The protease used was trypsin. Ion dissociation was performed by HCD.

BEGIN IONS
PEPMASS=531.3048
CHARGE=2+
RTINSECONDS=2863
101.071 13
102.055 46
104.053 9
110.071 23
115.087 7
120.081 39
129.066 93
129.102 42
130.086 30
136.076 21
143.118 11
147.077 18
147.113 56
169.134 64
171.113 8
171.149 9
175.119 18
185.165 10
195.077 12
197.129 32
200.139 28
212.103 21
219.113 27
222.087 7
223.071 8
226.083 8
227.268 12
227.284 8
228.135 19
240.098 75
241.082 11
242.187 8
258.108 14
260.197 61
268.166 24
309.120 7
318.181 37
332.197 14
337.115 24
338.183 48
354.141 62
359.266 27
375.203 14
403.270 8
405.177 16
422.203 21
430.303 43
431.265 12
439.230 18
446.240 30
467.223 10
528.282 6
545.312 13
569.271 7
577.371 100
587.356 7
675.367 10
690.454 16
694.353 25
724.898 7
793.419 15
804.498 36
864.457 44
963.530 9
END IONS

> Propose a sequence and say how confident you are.
EQNIFAVLK
Estimated confidence: firm, 99%
Competing matches: n/a

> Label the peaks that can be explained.
y1 (147.113), y2 (260.197), y3 (359.266), y4 (430.303), y5 (577.371), y6 (690.454), y7 (804.498), b2 (258.108), y1-H2O (129.102), y1-NH3 (130.086), y2-H2O (242.187), b2-H2O (240.098), b2-NH3 (241.082), b3-H2O (354.141), b4-H2O (467.223), a1 (102.055), internal-FAV (318.181), internal-IFA (332.197), internal-NIF (375.203), internal-IFAV (431.265), internal-NIFA (446.240), imm(Q) (101.071), imm(F) (120.081)

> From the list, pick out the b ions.
b2.

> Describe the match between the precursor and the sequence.
The theoretical m/z is 531.3031, which gives an error of +3.2 ppm.

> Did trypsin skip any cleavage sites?
The peptide contains none.